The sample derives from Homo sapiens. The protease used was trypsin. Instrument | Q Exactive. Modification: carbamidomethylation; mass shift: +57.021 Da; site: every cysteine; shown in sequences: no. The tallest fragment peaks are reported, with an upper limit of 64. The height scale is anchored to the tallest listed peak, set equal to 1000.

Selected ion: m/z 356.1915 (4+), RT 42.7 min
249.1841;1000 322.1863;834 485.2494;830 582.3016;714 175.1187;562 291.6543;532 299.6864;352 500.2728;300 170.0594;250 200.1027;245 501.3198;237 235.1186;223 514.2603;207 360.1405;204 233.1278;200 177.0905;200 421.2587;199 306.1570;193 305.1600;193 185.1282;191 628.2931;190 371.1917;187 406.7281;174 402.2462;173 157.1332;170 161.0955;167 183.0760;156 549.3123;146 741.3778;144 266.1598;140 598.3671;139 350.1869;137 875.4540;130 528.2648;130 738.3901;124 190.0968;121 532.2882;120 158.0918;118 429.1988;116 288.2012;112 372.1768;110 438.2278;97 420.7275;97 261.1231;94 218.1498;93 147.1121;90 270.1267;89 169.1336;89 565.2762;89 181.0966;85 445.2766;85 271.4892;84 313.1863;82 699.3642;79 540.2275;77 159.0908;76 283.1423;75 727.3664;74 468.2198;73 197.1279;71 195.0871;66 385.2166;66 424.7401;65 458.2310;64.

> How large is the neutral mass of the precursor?
That works out to 1420.737 Da: (m/z − 1.00728) × 4.

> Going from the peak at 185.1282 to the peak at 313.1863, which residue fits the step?
The gap comes to 128.0581. The residue that fits is glutamine (Q), residue mass 128.0586.

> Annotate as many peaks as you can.
y(1) +R at 175.1187, y(2) +F at 322.1863, y(3) +Y at 485.2494, y(4) +P at 582.3016, y(4)^2 at 291.6543, y(6) +GV at 738.3901, y(7) +H at 875.4540, y(7)^2 at 438.2278, b(2) +IA at 185.1282, b(3) +Q at 313.1863, b(7) at 741.3778, b(7)^2 at 371.1917, b(8)^2 +V at 420.7275, y(1)-NH3 at 158.0918, y(2)-NH3 at 305.1600, y(3)-NH3 at 468.2198, y(4)-NH3 at 565.2762, y(4)-NH3^2 at 283.1423, a(2) at 157.1332, internal VP-CO at 169.1336, internal HG at 195.0871, internal VP at 197.1279, internal AQ at 200.1027, internal PY-CO at 233.1278, internal PH at 235.1186, internal PY at 261.1231, internal PHH at 372.1768, internal PHHG at 429.1988, internal PHHGV at 528.2648

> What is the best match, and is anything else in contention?
IAQPHHGVPYFR, 99%

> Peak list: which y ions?
y1, y2, y3, y4, y6 and y7.

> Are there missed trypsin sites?
There are none.